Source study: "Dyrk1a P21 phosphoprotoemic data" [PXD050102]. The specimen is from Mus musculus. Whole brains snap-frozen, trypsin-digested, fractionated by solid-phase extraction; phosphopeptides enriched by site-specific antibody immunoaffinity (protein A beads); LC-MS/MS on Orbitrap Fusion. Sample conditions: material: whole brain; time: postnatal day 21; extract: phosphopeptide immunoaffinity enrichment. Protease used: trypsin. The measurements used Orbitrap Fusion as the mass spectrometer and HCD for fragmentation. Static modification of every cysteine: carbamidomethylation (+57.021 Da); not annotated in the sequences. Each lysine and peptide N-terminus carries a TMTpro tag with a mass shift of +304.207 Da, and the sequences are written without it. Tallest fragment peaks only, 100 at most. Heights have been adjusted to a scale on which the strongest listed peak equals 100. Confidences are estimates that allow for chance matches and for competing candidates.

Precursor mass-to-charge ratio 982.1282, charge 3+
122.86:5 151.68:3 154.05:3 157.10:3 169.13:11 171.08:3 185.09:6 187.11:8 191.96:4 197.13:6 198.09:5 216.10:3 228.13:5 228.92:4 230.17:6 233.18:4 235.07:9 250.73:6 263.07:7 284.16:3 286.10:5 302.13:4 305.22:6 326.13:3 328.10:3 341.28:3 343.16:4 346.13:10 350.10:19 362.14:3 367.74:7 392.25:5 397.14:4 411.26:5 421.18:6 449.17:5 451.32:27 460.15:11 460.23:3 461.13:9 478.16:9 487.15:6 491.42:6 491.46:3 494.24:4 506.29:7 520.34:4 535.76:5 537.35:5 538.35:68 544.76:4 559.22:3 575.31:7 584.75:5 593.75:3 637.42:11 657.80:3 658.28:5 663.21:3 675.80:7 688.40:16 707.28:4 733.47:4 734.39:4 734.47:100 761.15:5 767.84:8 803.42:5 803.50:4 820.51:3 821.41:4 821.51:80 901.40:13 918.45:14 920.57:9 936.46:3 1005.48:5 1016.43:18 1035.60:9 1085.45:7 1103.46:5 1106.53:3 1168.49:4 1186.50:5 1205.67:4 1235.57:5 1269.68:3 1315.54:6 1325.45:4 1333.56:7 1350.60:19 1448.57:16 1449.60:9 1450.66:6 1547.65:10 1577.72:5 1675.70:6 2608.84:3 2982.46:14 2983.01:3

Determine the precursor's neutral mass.
2943.363 Da = 3 × (m/z − 1.00728).

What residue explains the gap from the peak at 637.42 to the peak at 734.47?
The gap comes to 97.05. The residue that fits is proline (P), residue mass 97.05.

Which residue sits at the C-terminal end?
It is lysine (K).

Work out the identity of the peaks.
y1 +K at 451.32; y2 +S at 538.35; y3 +V at 637.42; y4 +P at 734.47; y4 2+ at 367.74; y5 +S at 821.51; y5 2+ at 411.26; y6 +V at 920.57; y7 +D at 1035.60; y9 +SM[Oxidation] at 1269.68; b1 +S at 392.25; b2 +N at 506.29; b5 +S[Phospho]LD at 901.40; b6 +D at 1016.43; b7 +S at 1103.46; b10 +TED at 1448.57; b11 +V at 1547.65; b12 +Q at 1675.70; y2-H2O at 520.34; y5-H2O at 803.50; y9-CH4SO at 1205.67; b3-H3PO4 at 575.31; b4-H3PO4 at 688.40; b5-H3PO4 at 803.42; b6-H3PO4 at 918.45; b7-H3PO4 at 1005.48; b7-H2O at 1085.45; b8-H3PO4 at 1106.53; b8-H2O at 1186.50; b9-H3PO4 at 1235.57; b9-H2O at 1315.54; b10-H3PO4 at 1350.60; b12-H3PO4 at 1577.72; internal SP-CO at 157.10; internal PV-CO at 169.13; internal SP at 185.09; internal VS at 187.11; internal PV at 197.13; internal QS-H2O at 198.09; internal QS at 216.10; internal VQ at 228.13; internal SM[Oxidation] at 235.07; internal M[Oxidation]D at 263.07; internal VSP at 284.16; internal DVS at 302.13; internal DVQ at 343.16; internal TED at 346.13; internal SM[Oxidation]D at 350.10; internal M[Oxidation]DV at 362.14; internal SM[Oxidation]DV at 449.17; internal QSM[Oxidation]D at 478.16; tag ion at 305.22

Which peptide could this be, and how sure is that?
1. SNS[Phospho]LDDSTEDVQSM[Oxidation]DVSPVSK [99%]

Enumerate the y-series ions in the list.
y1, y2, y3, y4, y5, y6, y7 and y9.

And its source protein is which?
MAP7 domain-containing protein 2 (Map7d2, A2AG50), residues 683 to 703.